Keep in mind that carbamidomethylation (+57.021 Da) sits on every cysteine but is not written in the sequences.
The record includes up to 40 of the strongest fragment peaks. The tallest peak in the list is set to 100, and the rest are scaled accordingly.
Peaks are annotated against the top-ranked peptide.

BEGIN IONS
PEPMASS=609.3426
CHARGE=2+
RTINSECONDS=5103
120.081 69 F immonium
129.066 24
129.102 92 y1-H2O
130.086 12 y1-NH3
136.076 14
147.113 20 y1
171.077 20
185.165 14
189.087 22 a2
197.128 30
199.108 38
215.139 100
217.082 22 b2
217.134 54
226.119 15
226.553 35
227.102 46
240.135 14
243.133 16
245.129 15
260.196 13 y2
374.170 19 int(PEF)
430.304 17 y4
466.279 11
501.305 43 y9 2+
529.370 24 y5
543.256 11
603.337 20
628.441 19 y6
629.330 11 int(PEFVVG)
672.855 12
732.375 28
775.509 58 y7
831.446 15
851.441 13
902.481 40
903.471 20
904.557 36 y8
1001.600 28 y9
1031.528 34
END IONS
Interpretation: TDPEFVVGLLK (0.99)
Monoisotopic mass: 1216.6703 Da; Explained intensity: 44%; Species: Fervidobacterium pennivorans

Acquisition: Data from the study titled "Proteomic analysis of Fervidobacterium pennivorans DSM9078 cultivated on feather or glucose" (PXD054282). The sample was taken from Fervidobacterium pennivorans DSM 9078. The sample: strain: DSM 9078; genome: CP003260. For digestion, trypsin was used. MS instrument: Orbitrap Exploris 480.